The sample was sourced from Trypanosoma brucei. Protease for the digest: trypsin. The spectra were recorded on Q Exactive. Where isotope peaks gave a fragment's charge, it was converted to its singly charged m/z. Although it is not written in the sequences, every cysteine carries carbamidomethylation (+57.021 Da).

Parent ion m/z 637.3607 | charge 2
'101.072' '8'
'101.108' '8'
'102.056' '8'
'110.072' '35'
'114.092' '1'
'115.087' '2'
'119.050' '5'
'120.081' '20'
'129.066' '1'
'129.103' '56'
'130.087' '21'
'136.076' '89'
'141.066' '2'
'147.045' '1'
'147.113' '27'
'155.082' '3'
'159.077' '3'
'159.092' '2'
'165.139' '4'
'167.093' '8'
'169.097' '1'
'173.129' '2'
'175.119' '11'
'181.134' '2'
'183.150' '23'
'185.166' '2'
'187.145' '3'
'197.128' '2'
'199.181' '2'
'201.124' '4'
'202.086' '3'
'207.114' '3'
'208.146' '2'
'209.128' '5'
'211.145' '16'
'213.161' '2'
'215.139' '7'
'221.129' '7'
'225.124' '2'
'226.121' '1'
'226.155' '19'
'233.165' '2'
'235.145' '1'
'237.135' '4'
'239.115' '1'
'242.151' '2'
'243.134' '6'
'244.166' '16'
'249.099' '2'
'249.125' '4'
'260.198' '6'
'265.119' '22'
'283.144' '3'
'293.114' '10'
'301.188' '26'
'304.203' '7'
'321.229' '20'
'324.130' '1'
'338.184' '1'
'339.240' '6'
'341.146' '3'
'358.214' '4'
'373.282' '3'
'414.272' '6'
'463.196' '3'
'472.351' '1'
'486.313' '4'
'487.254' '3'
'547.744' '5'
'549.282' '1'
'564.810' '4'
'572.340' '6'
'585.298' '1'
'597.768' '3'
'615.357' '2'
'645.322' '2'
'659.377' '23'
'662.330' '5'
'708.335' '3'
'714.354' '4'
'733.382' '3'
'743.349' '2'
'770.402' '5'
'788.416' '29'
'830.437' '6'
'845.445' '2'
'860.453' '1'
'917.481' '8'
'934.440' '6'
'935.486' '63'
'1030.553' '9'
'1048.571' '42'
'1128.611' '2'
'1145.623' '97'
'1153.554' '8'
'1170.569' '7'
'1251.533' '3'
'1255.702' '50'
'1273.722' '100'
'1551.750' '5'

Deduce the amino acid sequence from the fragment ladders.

From precursor m/z 637.3607 and charge 2+, the neutral mass comes to 1272.707 Da.

The y ladder begins at 19.018 (water plus a proton) and is read from the C-terminus:
y1 147.113: +128.095 = K
y2 244.166: +97.053 = P
y3 301.188: +57.022 = G
y4 414.272: +113.084 = L/I
y6 572.340: +158.068 = possibly A + S, or G + T
y7 659.377: +87.037 = S
y8 788.416: +129.039 = E
y9 935.486: +147.070 = F
y10 1048.571: +113.085 = L/I
y11 1145.623: +97.052 = P
Delta mass, final y ion to intact peptide (MH+): 128.09 = K

b series, reading in from the N-terminus, initial value a proton (1.007):
b2 226.155: +225.148 = possibly K + P
b3 339.240: +113.085 = L/I
b4 486.313: +147.073 = F
b5 615.357: +129.044 = E
b 860.453: +245.096 = possibly M + N
b 1030.553: +170.100 = possibly A + V, or G + L/I
Delta mass, final b ion to full peptide (MH+ minus water): 225.15 = possibly K + P

Partial sequence: KPLFES{158.068}LGPK. Each L may be isoleucine.

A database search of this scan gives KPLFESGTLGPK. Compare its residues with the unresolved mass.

The gap of 158.068 is GT, calculated 158.069.
Peptide mass: 1272.708 Da (calculated).

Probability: 99%
What each peak is: 101.108 a1; 102.056 imm. E; 120.081 imm. F; 129.103 y1-18; 130.087 y1-17; 141.066 internal GT-18; 147.113 y1; 155.082 internal GP; 159.077 internal GT; 183.150 internal PL-28; 187.145 internal TL-28; 197.128 internal TL-18; 208.146 b2-18; 209.128 b2-17; 211.145 internal PL; 215.139 internal TL; 226.155 b2; 244.166 y2; 301.188 y3; 321.229 b3-18; 339.240 b3; 358.214 internal PLF; 414.272 y4; 486.313 b4; 487.254 internal PLFE; 572.340 y6; 615.357 b5; 659.377 y7; 770.402 y8-18; 788.416 y8; 860.453 b8; 917.481 y9-18; 935.486 y9; 1030.553 b10; 1048.571 y10; 1145.623 y11; 1273.722 p